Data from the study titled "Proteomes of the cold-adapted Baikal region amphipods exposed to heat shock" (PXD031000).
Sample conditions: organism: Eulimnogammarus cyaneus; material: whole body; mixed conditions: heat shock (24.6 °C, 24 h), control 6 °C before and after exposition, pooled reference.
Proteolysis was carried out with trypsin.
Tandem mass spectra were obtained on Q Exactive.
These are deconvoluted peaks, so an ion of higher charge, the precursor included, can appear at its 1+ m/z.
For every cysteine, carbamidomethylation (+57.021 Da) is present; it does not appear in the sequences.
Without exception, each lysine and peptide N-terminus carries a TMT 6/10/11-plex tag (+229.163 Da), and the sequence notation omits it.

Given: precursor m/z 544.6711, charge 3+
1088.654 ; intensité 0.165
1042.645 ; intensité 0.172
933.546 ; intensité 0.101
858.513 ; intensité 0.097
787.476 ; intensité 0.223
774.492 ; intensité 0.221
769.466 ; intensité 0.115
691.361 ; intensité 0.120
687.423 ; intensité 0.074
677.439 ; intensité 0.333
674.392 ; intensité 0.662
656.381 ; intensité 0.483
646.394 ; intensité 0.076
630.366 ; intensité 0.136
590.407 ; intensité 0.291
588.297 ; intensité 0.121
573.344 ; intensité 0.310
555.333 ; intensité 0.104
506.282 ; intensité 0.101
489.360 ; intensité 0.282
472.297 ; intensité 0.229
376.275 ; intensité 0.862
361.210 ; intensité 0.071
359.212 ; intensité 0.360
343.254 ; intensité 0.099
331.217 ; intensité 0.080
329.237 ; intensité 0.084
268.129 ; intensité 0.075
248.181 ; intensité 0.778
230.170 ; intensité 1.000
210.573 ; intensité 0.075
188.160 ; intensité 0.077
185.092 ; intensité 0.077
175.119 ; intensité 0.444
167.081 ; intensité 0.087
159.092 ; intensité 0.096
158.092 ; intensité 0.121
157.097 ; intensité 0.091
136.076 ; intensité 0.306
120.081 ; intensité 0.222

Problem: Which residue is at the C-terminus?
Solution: Lysine, symbol K.

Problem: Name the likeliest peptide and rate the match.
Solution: EITTLAPSTIK
Estimated probability: 0.99
Also possible: -

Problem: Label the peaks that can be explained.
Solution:
- y1, 376.28
- y2, 489.36
- y3, 590.41
- y4, 677.44
- y5, 774.49
- b1, 359.21
- b2, 472.30
- b3, 573.34
- b4, 674.39
- b5, 787.48
- b6, 858.51
- b3-18, 555.33
- b4-18, 656.38
- b5-18, 769.47
- a1, 331.22
- a4, 646.39
- PS-28 internal, 157.10
- PS-18 internal, 167.08
- PS internal, 185.09
- cleaved tag, 230.17

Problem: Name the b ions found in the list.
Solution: b1, b2, b3, b4, b5 and b6.

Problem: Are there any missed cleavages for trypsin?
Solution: No site was missed.